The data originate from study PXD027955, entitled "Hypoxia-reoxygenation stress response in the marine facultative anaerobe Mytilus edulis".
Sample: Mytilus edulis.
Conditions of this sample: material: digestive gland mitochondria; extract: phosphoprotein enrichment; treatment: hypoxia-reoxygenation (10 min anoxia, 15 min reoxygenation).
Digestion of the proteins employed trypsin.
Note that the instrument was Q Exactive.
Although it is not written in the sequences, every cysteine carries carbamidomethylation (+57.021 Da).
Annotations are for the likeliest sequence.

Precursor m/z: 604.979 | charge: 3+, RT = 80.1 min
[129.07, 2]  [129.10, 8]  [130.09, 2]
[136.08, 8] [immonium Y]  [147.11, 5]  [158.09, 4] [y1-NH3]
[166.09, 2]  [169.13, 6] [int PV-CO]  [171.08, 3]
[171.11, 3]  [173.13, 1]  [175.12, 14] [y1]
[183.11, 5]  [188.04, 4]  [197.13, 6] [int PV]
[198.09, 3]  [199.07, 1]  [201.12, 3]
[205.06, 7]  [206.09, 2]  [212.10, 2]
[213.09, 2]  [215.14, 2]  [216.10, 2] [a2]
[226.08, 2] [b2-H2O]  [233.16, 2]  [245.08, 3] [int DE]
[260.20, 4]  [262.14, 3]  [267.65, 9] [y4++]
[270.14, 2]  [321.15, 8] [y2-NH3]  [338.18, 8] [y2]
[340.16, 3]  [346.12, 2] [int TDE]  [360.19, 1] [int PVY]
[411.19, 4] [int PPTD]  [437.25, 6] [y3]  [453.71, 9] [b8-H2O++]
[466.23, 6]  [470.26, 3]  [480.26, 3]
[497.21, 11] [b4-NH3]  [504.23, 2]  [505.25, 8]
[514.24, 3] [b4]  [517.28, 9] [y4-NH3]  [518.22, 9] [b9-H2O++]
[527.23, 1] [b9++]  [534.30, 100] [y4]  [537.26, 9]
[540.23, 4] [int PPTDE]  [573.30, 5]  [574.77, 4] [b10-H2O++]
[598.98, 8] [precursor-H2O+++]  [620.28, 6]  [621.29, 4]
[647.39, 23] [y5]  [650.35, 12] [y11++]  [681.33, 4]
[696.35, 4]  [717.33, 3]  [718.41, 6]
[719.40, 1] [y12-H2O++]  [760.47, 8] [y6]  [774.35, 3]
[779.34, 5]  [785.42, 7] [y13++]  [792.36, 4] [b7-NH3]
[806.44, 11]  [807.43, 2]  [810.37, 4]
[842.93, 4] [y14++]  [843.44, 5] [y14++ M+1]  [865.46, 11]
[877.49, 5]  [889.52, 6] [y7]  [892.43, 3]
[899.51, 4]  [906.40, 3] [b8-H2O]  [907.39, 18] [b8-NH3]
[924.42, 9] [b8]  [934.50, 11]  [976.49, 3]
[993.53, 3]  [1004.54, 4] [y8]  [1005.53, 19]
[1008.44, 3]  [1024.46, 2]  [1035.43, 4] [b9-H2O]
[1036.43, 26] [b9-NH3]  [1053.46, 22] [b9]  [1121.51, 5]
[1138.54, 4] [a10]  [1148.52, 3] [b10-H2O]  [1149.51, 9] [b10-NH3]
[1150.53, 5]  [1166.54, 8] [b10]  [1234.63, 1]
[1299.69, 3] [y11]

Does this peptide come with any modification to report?
Negative.

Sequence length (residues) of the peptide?
Residue count: 15.

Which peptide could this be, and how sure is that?
#1 QDNRPPTDEIIPVYR, 0.99
Likely also present: GM[+15.9949]AGAGVLAGFDK [z=2] - 147.11 -> y1 | 205.06 -> b2 | 262.14 -> y2 | 466.23 -> y4 | 537.26 -> y5 | 806.44 -> y8 | 934.50 -> y10 | 1005.53 -> y11